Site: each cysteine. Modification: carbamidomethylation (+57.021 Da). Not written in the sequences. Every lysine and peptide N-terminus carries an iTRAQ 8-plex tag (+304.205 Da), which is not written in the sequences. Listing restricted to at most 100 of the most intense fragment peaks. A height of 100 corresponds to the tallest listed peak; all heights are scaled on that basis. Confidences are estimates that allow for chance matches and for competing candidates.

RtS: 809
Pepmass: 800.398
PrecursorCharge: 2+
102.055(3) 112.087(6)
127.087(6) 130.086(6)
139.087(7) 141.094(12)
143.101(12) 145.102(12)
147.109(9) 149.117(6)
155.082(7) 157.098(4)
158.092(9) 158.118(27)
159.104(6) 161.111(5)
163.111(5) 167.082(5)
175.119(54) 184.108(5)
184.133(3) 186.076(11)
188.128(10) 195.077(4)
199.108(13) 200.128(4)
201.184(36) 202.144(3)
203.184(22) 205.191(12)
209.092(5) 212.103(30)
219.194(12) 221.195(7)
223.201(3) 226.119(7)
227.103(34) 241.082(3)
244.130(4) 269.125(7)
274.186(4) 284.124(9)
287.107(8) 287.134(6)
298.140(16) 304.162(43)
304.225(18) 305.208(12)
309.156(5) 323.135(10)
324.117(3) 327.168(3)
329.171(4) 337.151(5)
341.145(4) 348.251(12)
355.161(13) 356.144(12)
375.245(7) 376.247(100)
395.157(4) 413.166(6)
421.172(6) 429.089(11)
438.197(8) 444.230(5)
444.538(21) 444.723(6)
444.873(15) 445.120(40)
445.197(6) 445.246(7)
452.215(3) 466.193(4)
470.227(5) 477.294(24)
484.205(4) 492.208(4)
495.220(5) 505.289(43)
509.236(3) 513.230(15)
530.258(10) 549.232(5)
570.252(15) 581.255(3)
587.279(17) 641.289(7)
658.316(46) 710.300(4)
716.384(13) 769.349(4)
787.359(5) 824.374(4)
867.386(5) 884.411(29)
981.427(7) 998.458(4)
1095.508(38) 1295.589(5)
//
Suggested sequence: AEPNPEAGPEER
Estimated probability: 99%
PTMs: only the fixed ones
Chemical formula: C60[13C]7H106N19[15N]O25
Calculated monoisotopic mass: 1598.7843 Da
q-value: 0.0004
Precursor neutral mass: 1598.781 Da
Assigned peaks: 175.119 y1 | 304.162 y2 | 530.258 y4 | 587.279 y5 | 658.316 y6 | 787.359 y7 | 884.411 y8 | 998.458 y9 | 1095.508 y10 | 376.247 b1 | 505.289 b2 | 716.384 b4 | 158.092 y1-17 | 287.134 y2-17 | 513.230 y4-17 | 570.252 y5-17 | 641.289 y6-17 | 769.349 y7-18 | 867.386 y8-17 | 981.427 y9-17 | 348.251 a1 | 477.294 a2 | 127.087 GP-28 internal | 155.082 GP internal | 184.108 PN-28 internal | 199.108 EP-28 internal | 209.092 EP-18 internal | 212.103 PN internal | 226.119 AGP internal | 227.103 EP internal | 284.124 GPE internal | 298.140 PEA internal | 309.156 PNP internal | 323.135 EPN-18 internal | 341.145 EPN internal | 355.161 PEAG internal | 356.144 PEE internal | 413.166 GPEE internal | 438.197 EPNP internal | 452.215 PEAGP internal | 509.236 PNPEA internal | 581.255 PEAGPE internal | 102.055 E immonium | 112.087 R-17 immonium | 305.208 cleaved tag

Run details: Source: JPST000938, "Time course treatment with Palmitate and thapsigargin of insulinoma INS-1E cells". The sample material stems from Rattus rattus. Recorded for this sample: material: INS-1E insulinoma cells; strain: INS-1E. For digestion, trypsin was used. Precursors were fragmented using HCD; instrument: LTQ Orbitrap Velos.